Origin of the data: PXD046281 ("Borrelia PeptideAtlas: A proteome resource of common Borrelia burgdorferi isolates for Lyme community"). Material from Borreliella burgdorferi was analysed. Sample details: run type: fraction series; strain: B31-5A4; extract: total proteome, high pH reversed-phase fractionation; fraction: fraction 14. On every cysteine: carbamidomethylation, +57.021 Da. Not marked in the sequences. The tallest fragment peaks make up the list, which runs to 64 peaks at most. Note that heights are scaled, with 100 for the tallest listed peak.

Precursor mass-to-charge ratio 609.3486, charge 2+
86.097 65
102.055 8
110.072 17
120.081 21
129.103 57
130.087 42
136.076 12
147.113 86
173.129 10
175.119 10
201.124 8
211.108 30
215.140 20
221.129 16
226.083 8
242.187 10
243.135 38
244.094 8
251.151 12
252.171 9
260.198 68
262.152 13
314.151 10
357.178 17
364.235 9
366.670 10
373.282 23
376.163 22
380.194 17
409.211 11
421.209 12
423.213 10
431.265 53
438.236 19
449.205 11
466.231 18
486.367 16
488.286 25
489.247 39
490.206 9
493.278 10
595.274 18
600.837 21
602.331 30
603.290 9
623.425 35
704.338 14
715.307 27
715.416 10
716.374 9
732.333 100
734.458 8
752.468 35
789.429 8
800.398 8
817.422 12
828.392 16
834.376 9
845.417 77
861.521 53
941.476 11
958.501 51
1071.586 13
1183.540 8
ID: not identified
Measured neutral mass: 1216.683 Da